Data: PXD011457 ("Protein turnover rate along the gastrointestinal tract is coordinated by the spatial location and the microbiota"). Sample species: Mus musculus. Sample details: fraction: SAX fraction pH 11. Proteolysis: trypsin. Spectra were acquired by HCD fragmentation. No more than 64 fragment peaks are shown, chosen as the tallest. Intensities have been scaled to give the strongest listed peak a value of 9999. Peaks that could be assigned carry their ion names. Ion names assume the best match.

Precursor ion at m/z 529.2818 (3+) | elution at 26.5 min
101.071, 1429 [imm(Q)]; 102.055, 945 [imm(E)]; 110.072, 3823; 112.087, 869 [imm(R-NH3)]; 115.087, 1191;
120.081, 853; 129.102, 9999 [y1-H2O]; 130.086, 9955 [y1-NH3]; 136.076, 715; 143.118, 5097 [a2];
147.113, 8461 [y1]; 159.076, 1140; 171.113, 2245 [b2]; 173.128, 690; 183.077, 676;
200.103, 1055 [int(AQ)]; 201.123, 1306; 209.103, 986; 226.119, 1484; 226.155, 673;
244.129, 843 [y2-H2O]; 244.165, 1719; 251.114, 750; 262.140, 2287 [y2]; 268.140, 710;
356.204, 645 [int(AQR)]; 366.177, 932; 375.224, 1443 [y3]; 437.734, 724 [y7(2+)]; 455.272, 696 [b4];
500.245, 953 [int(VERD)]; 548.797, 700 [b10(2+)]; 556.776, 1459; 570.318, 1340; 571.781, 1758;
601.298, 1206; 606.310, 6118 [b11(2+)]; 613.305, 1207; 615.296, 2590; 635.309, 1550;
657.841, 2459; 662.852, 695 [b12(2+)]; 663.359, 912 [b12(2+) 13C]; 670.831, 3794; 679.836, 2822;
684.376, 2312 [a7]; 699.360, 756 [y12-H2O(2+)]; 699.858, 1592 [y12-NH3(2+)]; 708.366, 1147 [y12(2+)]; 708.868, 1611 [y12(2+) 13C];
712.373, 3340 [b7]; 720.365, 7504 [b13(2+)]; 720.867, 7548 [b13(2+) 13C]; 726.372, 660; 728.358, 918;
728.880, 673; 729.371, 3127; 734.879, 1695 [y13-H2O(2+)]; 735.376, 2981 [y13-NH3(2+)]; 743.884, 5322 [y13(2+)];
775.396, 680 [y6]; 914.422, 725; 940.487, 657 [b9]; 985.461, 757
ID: VAQRAGEVERDLDK
Match confidence: 99%
Modifications: none | Calculated monoisotopic mass: 1584.8220 Da | Cleavages seen: 10 of 13 | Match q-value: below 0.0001 | Protein match: Plectin (Plec, Q9QXS1) | Species: Mus musculus | Observed mass: 1584.824 Da